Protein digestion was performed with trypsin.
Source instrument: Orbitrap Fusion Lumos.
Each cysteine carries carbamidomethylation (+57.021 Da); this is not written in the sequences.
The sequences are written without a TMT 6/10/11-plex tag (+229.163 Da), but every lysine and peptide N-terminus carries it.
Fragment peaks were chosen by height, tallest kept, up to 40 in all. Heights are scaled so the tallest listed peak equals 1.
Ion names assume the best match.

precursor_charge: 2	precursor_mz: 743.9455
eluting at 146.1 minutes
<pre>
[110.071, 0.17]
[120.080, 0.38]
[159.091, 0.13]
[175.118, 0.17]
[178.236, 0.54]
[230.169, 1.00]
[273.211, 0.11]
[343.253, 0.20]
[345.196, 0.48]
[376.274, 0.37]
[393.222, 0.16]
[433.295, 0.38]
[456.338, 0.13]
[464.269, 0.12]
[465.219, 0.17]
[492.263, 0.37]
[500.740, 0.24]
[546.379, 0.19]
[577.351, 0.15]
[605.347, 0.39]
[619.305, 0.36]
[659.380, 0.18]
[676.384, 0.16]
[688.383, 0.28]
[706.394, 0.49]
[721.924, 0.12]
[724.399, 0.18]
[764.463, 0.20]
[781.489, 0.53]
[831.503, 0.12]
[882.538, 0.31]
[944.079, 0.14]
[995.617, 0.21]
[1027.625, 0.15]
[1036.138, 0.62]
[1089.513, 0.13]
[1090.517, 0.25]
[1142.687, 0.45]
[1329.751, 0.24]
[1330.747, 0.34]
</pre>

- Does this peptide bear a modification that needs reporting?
  Nope.

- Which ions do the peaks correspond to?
  120.080 immonium F | 175.118 y1 | 230.169 cleaved tag | 345.196 b1 | 464.269 a2 | 492.263 b2 | 577.351 a3 | 605.347 b3 | 688.383 b4-H2O | 706.394 b4 | 764.463 y7-NH3 | 781.489 y7 | 882.538 y8 | 995.617 y9 | 1142.687 y10

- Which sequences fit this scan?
  DFLTPPLLSVR
Posterior probability: 99%

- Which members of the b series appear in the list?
  b1, b2, b3 and b4.